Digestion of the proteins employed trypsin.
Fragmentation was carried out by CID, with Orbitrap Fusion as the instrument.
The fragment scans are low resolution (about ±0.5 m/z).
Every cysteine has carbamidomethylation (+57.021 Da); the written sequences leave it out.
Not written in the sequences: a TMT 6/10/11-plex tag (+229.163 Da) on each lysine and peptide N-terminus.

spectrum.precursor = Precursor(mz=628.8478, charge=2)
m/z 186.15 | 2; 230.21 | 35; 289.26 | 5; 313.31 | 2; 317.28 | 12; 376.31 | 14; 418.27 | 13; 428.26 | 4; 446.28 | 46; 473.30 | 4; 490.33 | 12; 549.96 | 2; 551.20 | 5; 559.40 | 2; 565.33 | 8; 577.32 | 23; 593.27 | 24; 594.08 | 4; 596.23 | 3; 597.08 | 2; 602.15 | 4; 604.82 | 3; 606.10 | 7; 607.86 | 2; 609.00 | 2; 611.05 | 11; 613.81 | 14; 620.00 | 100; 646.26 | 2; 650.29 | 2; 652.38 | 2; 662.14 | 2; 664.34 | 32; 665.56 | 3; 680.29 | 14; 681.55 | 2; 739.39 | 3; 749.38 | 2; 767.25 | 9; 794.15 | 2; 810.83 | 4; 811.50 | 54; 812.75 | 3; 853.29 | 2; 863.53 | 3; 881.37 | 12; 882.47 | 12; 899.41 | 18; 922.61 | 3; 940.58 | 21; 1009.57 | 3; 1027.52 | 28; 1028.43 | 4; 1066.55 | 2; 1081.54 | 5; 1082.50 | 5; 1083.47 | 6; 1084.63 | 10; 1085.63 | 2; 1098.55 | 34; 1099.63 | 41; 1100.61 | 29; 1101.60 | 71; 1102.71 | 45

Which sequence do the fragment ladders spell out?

Precursor neutral mass is 1255.681 Da (m/z 628.8478, charge state 2+).

Here is the y series, read from the C-terminus and starting from water plus a proton (19.018):
y1 376.31: +357.29 = K(+229.16)
y2 490.33: +114.02 = N
y3 577.32: +86.99 = S
y4 664.34: +87.02 = S
y5 811.50: +147.16 = F
y6 940.58: +129.08 = E
Last y ion to MH+: 316.11 = S with the terminal +229.16

b series, N-terminal residue first, counted from a proton (1.007):
b1 317.28: +316.27 = S with the terminal +229.16
b2 446.28: +129.00 = E
b3 593.27: +146.99 = F
b4 680.29: +87.02 = S
b5 767.25: +86.96 = S
b6 881.37: +114.12 = N
From the final b ion to the whole peptide (MH+ minus water): 357.31 = K(+229.16)

matched_peptide = SEFSSNK; calculated_mass = 1255.681 Da.

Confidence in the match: very strong, 99%
Fragment assignments: 289.26 a1, 317.28 b1, 376.31 y1, 418.27 a2, 428.26 b2-H2O, 446.28 b2, 473.30 y2-NH3, 490.33 y2, 565.33 a3, 577.32 y3, 593.27 b3, 594.08 b3 isotope, 620.00 prec-H2O²⁺, 664.34 y4, 680.29 b4, 739.39 a5, 749.38 b5-H2O, 767.25 b5, 811.50 y5, 863.53 b6-H2O, 881.37 b6, 922.61 y6-H2O, 940.58 y6